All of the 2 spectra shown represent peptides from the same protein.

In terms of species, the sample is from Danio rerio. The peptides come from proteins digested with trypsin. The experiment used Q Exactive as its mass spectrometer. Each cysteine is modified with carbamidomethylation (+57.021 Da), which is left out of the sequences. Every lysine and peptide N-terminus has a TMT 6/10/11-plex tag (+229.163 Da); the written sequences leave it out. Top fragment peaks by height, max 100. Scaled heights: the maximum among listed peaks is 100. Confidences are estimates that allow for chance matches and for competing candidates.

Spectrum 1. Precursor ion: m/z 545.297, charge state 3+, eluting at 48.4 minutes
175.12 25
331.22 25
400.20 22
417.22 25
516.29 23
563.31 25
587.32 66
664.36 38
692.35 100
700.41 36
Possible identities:
1) TMTELEIAVNQR, probability 99%
Assignments:
175.12 → y1
331.22 → b1
400.20 → y3-NH3
417.22 → y3
516.29 → y4
563.31 → b3
587.32 → y5
664.36 → a4
692.35 → b4
700.41 → y6

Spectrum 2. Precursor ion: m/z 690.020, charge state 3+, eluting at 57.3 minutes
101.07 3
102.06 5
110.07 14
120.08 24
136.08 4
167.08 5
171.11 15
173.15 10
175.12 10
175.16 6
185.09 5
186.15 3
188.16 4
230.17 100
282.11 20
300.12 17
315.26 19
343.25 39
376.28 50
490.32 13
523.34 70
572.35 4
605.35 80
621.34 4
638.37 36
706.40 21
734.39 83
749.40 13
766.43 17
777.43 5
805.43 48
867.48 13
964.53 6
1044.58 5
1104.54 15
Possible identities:
1) IFDEAPSDPTQDFK, probability 99%
Assignments:
101.07 → imm(Q)
102.06 → imm(E)
120.08 → imm(F)
167.08 → internal PS-H2O
185.09 → internal PS
230.17 → tag ion
282.11 → internal PSD-H2O
300.12 → internal PSD
315.26 → a1
343.25 → b1
376.28 → y1
490.32 → b2
523.34 → y2
605.35 → b3
621.34 → y3-NH3
638.37 → y3
706.40 → a4
734.39 → b4
749.40 → y4-NH3
766.43 → y4
777.43 → a5
805.43 → b5
867.48 → y5
964.53 → y6
1104.54 → b8

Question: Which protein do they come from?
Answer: Ubiquitin carboxyl-terminal hydrolase (usp5, Q1MT86).

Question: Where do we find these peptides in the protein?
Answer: TMTELEIAVNQR (290-301), IFDEAPSDPTQDFK (359-372).

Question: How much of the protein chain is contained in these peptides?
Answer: 26 of 853 residues; coverage 3%.